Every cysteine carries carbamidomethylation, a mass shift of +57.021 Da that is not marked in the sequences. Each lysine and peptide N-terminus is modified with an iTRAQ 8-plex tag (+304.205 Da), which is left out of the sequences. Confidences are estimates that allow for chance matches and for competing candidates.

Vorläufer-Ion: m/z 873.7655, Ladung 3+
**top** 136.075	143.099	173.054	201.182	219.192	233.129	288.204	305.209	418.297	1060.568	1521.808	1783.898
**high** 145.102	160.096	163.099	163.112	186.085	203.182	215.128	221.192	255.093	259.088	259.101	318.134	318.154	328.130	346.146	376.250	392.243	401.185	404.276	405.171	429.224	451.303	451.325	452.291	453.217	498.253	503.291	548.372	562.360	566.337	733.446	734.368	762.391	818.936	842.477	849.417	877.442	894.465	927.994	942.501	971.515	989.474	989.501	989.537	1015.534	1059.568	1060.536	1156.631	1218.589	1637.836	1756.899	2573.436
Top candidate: SGPYGQIFRPDNFVFGQSGAGN
Match probability: 80%
Lower-ranked matches: something else (confidence 20%)
Ion assignments: imm. Y = 136.075; y2-NH3 = 173.054; b1 = 392.243; y5 = 405.171; b12^2 = 818.936; b6-NH3 = 877.442; b6 = 894.465; b7-H2O = 989.537; b15^2 = 1015.534; b13 = 1783.898

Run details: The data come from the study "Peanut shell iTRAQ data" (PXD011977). The sample was obtained from Arachis hypogaea. Protein digestion was performed with trypsin. The data come from TripleTOF 5600.